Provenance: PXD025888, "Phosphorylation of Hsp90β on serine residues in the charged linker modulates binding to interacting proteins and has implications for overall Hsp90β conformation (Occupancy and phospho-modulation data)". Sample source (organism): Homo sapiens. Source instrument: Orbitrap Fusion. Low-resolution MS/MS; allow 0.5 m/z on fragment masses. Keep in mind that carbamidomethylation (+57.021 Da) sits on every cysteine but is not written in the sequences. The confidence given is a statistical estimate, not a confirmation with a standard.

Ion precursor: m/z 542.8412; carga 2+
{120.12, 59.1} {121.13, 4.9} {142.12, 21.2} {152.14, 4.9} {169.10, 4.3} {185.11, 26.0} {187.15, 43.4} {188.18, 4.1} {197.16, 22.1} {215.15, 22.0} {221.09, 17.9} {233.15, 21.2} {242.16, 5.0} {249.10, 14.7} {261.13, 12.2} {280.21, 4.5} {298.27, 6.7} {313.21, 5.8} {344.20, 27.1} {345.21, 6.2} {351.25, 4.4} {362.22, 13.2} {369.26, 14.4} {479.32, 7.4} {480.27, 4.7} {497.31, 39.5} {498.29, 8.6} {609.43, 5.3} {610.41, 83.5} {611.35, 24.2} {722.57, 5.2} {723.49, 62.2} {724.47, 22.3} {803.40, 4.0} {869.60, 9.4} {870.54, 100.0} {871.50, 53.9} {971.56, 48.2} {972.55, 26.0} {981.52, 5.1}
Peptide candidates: {"ITFLLQAIR(+10)": "confident"}
Modifications: a heavy SILAC label on R9 | Chemical formula: C45[13C]6H87N9[15N]4O12 | Theoretical neutral mass: 1083.6680 Da | Precursor error: -0.1 ppm | Taxon: Homo sapiens
Fragment ions:
185.11 → y1
298.27 → y2
369.26 → y3
497.31 → y4
249.10 → y4^2
610.41 → y5
723.49 → y6
870.54 → y7
971.56 → y8
215.15 → b2
362.22 → b3
280.21 → y2-H2O
351.25 → y3-H2O
479.32 → y4-H2O
197.16 → b2-H2O
344.20 → b3-H2O
187.15 → a2
120.12 → imm F
498.29 → y4+i
611.35 → y5+i
724.47 → y6+i
871.50 → y7+i
972.55 → y8+i